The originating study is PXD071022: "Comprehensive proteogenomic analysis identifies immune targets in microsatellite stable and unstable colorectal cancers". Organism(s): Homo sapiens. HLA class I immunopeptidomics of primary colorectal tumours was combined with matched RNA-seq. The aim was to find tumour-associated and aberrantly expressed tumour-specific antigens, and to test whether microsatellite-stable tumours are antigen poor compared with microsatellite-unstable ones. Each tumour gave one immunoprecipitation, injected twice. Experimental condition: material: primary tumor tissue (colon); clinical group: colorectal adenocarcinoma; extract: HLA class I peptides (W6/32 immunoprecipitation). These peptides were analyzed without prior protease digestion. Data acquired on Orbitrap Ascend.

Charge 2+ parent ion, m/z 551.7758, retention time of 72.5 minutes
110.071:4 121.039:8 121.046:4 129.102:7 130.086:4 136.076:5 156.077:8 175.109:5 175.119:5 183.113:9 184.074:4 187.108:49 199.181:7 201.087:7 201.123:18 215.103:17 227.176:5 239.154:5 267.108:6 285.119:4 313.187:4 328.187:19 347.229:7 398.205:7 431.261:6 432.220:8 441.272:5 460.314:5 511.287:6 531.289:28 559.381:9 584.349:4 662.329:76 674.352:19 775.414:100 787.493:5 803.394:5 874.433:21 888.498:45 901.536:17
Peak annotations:
m/z 874.433: y7
m/z 674.352: y5
m/z 201.123: a2
m/z 156.077: y1
m/z 398.205: y3
m/z 511.287: y4
m/z 267.108: y2-H2O
m/z 136.076: immonium Y
m/z 803.394: y6
m/z 285.119: y2
m/z 110.071: immonium H
Candidate peptides: {"EVAEYLLEH": "99%"}
Modifications: none
Elemental formula: C50H75N11O17
Theoretical neutral mass: 1101.5342 Da
Share of listed intensity explained: 18%
Backbone bonds with an ion: 7 of 8
Source protein: Poly [ADP-ribose] polymerase tankyrase-1 (TNKS, O95271)
Protein positions: 851-859
Taxon: Homo sapiens
Residues whose order the peaks leave open: E1-V2
Further peaks fit a co-eluting peptide: DVILMVQER, 2+, precursor 551.80. Ions: y1 175.119, b2 215.103, b3 328.187, y3 432.220, b4 441.272, y4 531.289, y5 662.329, y6 775.414, y7 888.498